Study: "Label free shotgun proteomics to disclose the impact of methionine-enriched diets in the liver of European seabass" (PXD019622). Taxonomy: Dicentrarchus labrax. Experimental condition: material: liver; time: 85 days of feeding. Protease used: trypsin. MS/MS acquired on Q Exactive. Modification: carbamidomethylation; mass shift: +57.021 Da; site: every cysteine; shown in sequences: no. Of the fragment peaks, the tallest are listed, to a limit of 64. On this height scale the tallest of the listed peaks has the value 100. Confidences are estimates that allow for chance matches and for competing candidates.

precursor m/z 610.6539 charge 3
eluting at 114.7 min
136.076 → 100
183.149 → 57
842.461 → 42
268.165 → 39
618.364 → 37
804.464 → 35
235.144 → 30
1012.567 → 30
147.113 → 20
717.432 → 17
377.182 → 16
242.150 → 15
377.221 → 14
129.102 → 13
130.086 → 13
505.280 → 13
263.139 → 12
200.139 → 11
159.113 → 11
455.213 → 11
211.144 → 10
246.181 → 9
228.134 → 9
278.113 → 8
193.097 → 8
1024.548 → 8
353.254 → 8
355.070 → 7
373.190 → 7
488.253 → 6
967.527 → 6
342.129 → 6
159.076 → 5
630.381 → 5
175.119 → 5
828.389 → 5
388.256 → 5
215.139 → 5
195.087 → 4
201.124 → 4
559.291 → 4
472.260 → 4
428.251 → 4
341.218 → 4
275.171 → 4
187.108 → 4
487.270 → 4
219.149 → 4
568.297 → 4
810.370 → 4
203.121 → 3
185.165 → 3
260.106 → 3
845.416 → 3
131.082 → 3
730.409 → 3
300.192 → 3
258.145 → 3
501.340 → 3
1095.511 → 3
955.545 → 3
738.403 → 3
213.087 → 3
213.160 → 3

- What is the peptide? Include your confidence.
  VYNLGTGTGYSVLQMVK
Estimated probability: 99%
Other candidates: none in contention

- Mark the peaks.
    129.102 y(1)-H2O
  130.086 y(1)-NH3
  131.082 int(GT-CO)
  136.076 immonium Y
  147.113 y(1)
  159.076 int(GT)
  159.113 int(SV-CO)
  185.165 int(VL-CO)
  187.108 int(SV)
  200.139 int(NL-CO)
  213.160 int(VL)
  228.134 int(NL)
  235.144 a(2)
  242.150 int(LQ)
  246.181 y(2)
  260.106 int(QM)
  263.139 b(2)
  278.113 int(YN)
  300.192 int(SVL)
  341.218 int(VLQ)
  373.190 int(LQM)
  377.182 b(3)
  377.221 y(3)
  428.251 int(SVLQ)
  472.260 b(4)-H2O
  487.270 y(4)-H2O
  488.253 y(4)-NH3
  505.280 y(4)
  618.364 y(5)
  717.432 y(6)
  804.464 y(7)
  845.416 b(9)-H2O
  967.527 y(8)
  1024.548 y(9)
  1095.511 b(11)-H2O

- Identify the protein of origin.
  UDP-glucose 4-epimerase (zbtb8a, A0A8C4DCH4), residues 274 to 290.